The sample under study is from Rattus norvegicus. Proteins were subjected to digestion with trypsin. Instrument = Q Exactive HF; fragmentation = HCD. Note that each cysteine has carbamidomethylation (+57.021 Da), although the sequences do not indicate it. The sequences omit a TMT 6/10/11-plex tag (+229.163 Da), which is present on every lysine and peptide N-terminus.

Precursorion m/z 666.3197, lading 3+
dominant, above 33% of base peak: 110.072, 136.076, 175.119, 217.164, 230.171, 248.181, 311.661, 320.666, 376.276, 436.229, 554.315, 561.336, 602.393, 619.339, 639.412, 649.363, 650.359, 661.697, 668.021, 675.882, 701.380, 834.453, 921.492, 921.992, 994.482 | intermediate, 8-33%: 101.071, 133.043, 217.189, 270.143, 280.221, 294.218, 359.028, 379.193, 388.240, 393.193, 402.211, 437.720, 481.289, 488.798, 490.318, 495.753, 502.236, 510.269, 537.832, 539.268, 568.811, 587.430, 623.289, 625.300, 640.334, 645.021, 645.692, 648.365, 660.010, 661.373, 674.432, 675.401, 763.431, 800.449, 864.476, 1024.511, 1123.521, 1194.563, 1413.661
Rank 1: GDHTYAECCLTVVSR (99%)
Mods: only the fixed ones | Cleavages seen: 10 of 14 | Protein: Membrane-associated phosphatidylinositol transfer protein 1 (Pitpnm1, Q5U2N3) | Measured neutral mass: 1995.937 Da
Peak labels: 110.072 H immonium, 133.043 C(cam) immonium, 136.076 Y immonium, 175.119 y1, 230.171 whole tag, 270.143 b3²⁺, 311.661 b4-H2O²⁺, 320.666 b4²⁺, 393.193 b5-H2O²⁺, 402.211 b2, 437.720 b6²⁺, 502.236 b7²⁺, 539.268 b3, 561.336 y5, 640.334 b4, 674.432 y6, 834.453 y7, 994.482 y8, 1123.521 y9, 1194.563 y10